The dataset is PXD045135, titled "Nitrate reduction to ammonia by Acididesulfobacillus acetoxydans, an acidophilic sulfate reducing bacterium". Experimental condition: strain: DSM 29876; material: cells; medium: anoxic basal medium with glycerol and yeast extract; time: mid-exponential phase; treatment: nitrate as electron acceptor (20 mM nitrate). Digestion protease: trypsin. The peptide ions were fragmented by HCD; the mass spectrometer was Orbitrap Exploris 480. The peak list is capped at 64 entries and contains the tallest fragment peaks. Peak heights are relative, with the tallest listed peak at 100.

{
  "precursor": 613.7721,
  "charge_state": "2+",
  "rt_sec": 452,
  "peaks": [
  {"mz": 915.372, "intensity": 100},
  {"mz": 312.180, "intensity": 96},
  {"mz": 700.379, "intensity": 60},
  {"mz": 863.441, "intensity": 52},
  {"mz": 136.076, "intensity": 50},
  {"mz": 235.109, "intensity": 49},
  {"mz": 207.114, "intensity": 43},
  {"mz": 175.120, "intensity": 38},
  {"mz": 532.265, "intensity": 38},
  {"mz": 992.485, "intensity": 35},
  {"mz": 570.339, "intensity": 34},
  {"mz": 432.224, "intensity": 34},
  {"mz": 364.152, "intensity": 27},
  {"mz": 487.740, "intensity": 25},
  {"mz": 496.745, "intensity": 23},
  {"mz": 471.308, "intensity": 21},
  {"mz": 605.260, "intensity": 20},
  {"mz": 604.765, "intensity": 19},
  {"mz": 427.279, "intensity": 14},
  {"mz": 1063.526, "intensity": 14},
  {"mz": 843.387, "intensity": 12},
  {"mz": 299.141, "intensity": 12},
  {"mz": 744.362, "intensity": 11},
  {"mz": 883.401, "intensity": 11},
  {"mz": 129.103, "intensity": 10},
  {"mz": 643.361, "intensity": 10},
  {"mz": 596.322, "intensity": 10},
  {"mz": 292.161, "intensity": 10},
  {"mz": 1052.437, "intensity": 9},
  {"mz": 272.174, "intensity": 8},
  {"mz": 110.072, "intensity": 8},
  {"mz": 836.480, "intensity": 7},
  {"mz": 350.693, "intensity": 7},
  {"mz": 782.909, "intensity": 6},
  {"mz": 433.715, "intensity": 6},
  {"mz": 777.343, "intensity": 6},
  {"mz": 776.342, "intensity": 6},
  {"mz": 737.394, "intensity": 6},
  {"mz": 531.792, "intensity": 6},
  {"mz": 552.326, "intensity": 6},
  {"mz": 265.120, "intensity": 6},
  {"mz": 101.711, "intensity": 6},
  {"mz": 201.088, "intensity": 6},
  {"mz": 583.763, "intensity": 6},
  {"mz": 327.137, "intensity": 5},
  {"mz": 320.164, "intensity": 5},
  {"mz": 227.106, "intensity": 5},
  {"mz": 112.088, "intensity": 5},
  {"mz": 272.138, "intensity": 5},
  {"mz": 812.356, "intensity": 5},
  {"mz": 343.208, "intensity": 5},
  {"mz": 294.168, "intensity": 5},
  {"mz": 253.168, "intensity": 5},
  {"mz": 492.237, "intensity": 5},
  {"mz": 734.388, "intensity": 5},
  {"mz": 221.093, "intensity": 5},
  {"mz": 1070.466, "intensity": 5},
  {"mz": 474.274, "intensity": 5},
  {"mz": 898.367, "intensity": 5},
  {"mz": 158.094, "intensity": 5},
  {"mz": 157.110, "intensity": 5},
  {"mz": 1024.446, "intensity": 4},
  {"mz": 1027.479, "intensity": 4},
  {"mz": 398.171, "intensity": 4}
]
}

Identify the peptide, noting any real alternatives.
YYAMDRDHR - highly likely

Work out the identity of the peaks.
{"y1 +R": 175.120, "y2 +H": 312.180, "y4(2+) +RD": 292.161, "b2 +YY": 327.137, "b3 +A": 398.171, "b7": 915.372, "b8 +H": 1052.437, "y1-H2O": 157.110, "y1-NH3": 158.094, "y2-H2O": 294.168, "y6-NH3": 812.356, "y7-NH3": 883.401, "a2": 299.141, "precursor-H2O(2+)": 604.765, "precursor-NH3(2+)": 605.260, "immonium H": 110.072, "immonium R-NH3": 112.088, "immonium Y": 136.076}

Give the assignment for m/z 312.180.
m/z 312.180 is assigned as y2, that is, the last 2 residues (HR), charge 1+.

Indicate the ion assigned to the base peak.
At m/z 915.372 the ion is b7, which denotes the first 7 residues (YYAMDRD), charge 1+.

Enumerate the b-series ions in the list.
b2, b3, b7 and b8.

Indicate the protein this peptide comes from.
2,3-bisphosphoglycerate-independent phosphoglycerate mutase (gpmI, A0A8S0X310), residues 199 to 207.